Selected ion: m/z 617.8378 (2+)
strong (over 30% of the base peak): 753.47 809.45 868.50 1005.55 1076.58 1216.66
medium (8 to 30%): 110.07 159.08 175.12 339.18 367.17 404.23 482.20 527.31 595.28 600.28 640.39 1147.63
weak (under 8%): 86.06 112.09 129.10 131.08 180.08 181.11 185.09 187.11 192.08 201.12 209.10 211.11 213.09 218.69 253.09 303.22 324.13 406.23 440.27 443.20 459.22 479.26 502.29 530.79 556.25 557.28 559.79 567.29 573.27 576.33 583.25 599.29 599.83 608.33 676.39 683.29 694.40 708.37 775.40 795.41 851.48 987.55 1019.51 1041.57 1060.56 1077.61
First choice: SAAHDILSHKR, almost certain
Formula: C52H87N19O16
Calculated mass: 1233.6578 Da
Matched intensity: 67%
Bond coverage: 10 of 10
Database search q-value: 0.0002
Protein: Battenin (CLN3, Q13286)
Location: 57-67
Protein's organism: Homo sapiens
Observed mass: 1233.661 Da
Annotated peaks: y1 +R = 175.12, y2 +K = 303.22, y3 +H = 440.27, y4 +S = 527.31, y5 +L = 640.39, y6 +I = 753.47, y7 +D = 868.50, y8 +H = 1005.55, y10 +AA = 1147.63, b2 +SA = 159.08, b4 +AH = 367.17, b5 +D = 482.20, b6 +I = 595.28, b7 +L = 708.37, b8 +S = 795.41, b10 +HK = 1060.56, b10²⁺ = 530.79, y7-NH3 = 851.48, y8-H2O = 987.55, a2 = 131.08, a4 = 339.18, a6 = 567.29, internal-AH-CO = 181.11, internal-LS = 201.12, internal-AH = 209.10, internal-HD = 253.09, internal-AHD = 324.13, internal-HDIL = 479.26, imm H = 110.07, imm R-NH3 = 112.09

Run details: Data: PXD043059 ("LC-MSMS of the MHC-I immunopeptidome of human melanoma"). The sample derives from Homo sapiens. Experimental condition: extract: MHC class I immunoprecipitated peptides. Enzyme field: none; sample not digested. Data acquired on orbitrap.